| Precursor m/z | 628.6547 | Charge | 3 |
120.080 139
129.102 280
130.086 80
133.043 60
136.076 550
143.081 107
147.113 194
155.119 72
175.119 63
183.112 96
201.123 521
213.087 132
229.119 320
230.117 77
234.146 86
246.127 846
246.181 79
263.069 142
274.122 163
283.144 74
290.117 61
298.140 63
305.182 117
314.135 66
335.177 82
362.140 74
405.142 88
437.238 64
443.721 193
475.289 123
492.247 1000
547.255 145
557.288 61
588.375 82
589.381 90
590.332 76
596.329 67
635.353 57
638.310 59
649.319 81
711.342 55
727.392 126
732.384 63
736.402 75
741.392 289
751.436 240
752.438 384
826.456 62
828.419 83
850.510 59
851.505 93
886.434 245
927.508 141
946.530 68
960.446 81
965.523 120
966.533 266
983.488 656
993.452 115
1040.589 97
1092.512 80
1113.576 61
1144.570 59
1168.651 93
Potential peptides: {"VESSPDTGALTVHWVASK": "very high, 99%"}
Modifications: none
Elemental formula: C83H130N22O28
Calculated monoisotopic mass: 1882.9425 Da
Protein: Fibronectin (fn1b, A0A8C4NUH6)
Species: Dicentrarchus labrax
Neutral mass: 1882.942 Da
Annotation: y1-H2O (129.102), y1-NH3 (130.086), y1 (147.113), a2 (201.123), b2 (229.119), y2 (234.146), b3-H2O (298.140), y3 (305.182), internal-PDT (314.135), y5 (590.332), y12^2 (635.353), y6 (727.392), y14-H2O^2 (732.384), y14^2 (741.392), y7 (826.456), y16^2 (828.419), y8 (927.508), y9 (1040.589), y11 (1168.651)
Likely also present: AAM(+15.99)DVYLTQVK (2+), giving b2 (143.081), y2 (246.181), b3 (290.117), b4 (405.142), y4 (475.289), y5 (588.375), y6 (751.436), y7 (850.510)

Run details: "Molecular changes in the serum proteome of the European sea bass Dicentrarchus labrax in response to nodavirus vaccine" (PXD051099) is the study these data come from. The sample analysed here came from Dicentrarchus labrax. Experimental condition: material: blood serum. Protein digestion was performed with trypsin. The instrument was Orbitrap Exploris 480.